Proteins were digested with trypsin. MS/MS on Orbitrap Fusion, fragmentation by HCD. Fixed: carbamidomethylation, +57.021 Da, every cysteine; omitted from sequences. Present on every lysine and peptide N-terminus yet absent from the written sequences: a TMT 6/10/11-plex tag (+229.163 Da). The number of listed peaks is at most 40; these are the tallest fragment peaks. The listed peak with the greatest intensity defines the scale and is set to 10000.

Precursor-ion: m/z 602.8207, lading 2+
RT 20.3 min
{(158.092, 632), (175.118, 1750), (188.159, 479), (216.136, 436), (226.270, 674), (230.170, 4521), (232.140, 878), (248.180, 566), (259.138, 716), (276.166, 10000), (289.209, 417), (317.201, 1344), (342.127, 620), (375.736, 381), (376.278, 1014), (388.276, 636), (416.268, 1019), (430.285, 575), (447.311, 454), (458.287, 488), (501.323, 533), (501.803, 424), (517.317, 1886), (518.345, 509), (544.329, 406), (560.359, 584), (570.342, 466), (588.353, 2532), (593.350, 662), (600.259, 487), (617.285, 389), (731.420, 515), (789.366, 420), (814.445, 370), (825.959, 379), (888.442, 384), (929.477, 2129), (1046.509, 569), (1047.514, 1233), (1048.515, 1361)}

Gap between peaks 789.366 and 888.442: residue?
The peaks are 99.076 apart, matching valine (V) with residue mass 99.068.

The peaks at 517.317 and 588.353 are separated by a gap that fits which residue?
The gap amounts to 71.036; the matching residue is alanine (A) at residue mass 71.037.

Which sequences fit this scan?
SVTAPEDTR (confident, 99%)

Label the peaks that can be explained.
158.092 = y1-NH3+, 175.118 = y1+, 230.170 = tag ion, 259.138 = y2-NH3+, 276.166 = y2+, 289.209 = a1+, 317.201 = b1+, 342.127 = PED internal, 388.276 = a2+, 416.268 = b2+, 517.317 = b3+, 560.359 = a4+, 570.342 = b4-H2O+, 588.353 = b4+, 600.259 = y5-NH3+, 617.285 = y5+, 789.366 = y7+, 814.445 = b6+, 888.442 = y8+, 929.477 = b7+

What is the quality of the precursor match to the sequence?
m/z calculated: 602.8222. Resulting error: -2.5 ppm.

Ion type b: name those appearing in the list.
b1, b2, b3, b4, b6 and b7.